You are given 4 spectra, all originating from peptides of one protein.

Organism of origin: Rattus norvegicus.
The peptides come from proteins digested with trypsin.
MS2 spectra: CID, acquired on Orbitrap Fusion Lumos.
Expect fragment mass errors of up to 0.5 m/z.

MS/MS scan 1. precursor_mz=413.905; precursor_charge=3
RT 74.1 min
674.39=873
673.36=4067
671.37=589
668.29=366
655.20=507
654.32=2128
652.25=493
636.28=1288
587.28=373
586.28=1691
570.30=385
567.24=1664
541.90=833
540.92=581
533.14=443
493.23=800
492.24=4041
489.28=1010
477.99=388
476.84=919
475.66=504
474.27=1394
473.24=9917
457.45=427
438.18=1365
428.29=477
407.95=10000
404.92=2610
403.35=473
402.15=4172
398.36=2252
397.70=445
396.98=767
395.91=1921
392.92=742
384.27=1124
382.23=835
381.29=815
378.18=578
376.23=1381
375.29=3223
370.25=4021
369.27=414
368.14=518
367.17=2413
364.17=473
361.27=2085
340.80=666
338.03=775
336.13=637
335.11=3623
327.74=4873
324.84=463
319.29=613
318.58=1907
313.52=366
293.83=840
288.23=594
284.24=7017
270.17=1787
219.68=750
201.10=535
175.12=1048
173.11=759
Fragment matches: 175.12: y1 +R; 288.23: y2 +I; 402.15: y3 +N; 473.24: y4 +A; 586.28: y5 +I; 293.83: y5^2; 673.36: y6 +S; 367.17: b1 +[+229.1629]-H; 438.18: b2 +A; 567.24: b3 +E; 284.24: b3^2; 654.32: b4 +S; 327.74: b4^2; 476.84: b7^2 +IAN; 270.17: y2-18; 636.28: b4-18; 318.58: b4-18^2; 375.29: b5-18^2; 384.27: b5^2 or y3-18; 407.95: precursor-18^3; 368.14: b1 iso1; 474.27: y4 iso1; 587.28: y5 iso1; 655.20: b4 iso1; 674.39: y6 iso1
ID: [+229.1629]-HAESIANIR (prob. 99%)

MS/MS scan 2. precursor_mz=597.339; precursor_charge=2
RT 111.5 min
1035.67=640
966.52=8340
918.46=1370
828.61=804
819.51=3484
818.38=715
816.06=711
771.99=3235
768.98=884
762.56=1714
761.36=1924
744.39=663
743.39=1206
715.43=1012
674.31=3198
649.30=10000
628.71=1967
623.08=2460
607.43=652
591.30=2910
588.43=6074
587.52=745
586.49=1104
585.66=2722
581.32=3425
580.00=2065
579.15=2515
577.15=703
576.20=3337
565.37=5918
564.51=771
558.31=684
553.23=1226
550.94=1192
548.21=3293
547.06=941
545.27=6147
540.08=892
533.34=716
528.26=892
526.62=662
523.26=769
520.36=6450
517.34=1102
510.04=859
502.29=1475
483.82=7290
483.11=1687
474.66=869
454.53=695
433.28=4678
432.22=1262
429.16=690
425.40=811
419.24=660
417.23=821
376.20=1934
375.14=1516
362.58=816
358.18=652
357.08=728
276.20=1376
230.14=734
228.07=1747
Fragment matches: 376.20: y1 +K[+229.1629]; 433.28: y2 +G; 520.36: y3 +S; 649.30: y4 +E; 819.51: y6 +GI; 966.52: y7 +F; 483.82: y7^2; 548.21: y8^2 +Q; 228.07: b2 +VQ; 375.14: b3 +F; 432.22: b4 +G; 545.27: b5 +I; 674.31: b6 +E; 761.36: b7 +S; 818.38: b8 +G; 502.29: y3-18; 357.08: b3-18; 528.26: b5-17; 743.39: b7-18; 517.34: a5; 588.43: precursor-18^2
ID: VQFGIESGK[+229.1629] (prob. 99%)

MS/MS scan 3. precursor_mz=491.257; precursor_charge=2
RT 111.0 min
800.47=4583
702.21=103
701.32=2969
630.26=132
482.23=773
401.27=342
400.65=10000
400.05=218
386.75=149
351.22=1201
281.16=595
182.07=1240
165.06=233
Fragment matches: 182.07: y1 +Y; 281.16: y2 +V; 630.26: b4; 701.32: b5 +A; 800.47: b6 +V; 165.06: y1-17; 482.23: precursor-18^2; 702.21: b5 iso1
ID: [+229.1629]-EAEAAVY (prob. 98%)

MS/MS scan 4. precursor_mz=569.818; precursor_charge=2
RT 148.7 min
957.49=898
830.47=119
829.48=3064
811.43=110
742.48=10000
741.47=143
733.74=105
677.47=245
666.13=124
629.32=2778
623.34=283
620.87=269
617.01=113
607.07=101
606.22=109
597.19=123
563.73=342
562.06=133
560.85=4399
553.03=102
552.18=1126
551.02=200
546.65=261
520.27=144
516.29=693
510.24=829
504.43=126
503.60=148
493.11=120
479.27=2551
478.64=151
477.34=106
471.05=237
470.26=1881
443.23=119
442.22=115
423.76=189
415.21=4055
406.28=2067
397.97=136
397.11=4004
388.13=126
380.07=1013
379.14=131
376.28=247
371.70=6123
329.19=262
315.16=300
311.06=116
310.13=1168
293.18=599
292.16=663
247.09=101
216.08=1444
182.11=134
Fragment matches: 310.13: y2 +QY; 397.11: y3 +S; 510.24: y4 +L; 623.34: y5 +L; 516.29: b3 +[+229.1629]-SAQ; 629.32: b4 +L; 742.48: b5 +L; 829.48: b6 +S; 957.49: b7 +Q; 292.16: y2-18; 380.07: y3-17; 560.85: precursor-18^2; 397.97: y3 iso1; 830.47: b6 iso1
ID: [+229.1629]-SAQLLSQY (prob. 99%)

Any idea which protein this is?
Pyruvate kinase PKLR (Pklr, P12928).

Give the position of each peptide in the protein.
HAESIANIR (127-135), EAEAAVY (427-433), SAQLLSQY (480-487), VQFGIESGK (533-541).

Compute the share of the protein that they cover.
33 of 574 residues (6%).